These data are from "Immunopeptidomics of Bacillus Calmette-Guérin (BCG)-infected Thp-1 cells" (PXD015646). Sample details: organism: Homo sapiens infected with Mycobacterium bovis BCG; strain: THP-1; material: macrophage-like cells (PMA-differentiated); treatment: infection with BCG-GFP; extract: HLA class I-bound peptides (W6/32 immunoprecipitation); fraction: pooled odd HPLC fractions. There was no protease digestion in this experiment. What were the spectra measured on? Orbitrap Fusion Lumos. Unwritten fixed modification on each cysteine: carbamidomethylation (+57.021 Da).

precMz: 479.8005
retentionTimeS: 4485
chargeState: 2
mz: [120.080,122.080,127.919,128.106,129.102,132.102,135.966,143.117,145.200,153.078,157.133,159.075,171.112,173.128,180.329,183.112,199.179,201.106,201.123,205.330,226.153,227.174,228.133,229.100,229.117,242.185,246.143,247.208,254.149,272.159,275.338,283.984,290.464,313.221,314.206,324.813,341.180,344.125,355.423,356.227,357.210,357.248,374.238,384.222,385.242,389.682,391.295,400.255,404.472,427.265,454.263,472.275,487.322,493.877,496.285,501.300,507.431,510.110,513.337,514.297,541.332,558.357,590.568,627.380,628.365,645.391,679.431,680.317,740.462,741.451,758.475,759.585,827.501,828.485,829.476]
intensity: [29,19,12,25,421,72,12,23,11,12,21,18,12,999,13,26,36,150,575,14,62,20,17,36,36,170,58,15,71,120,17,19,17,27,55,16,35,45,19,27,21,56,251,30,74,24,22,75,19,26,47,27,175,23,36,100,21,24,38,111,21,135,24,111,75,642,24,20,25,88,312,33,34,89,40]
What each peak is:
132.102 y1
159.075 internal SA
173.128 a2
183.112 b2-18
199.179 internal LI-28
201.123 b2
227.174 internal LI
228.133 y2-18
229.117 y2-17
242.185 internal LK
246.143 y2
254.149 internal ISA-18
272.159 internal ISA
313.221 internal ALK
314.206 b3
356.227 y3-18
357.210 y3-17
374.238 y3
385.242 internal LISA
400.255 internal SALK
427.265 internal ALKN
454.263 b5-18
472.275 b5
487.322 y4
541.332 y5-17
558.357 y5
627.380 y6-18
628.365 y6-17
645.391 y6
740.462 y7-18
741.451 y7-17
758.475 y7
827.501 b8
Proposed peptide: SLISALKNL
Estimated confidence: very high, 99%
Alternative assignments: none
Calculated mass: 957.5859 Da; Cleavages seen: 7 of 8; Precursor neutral mass: 957.586 Da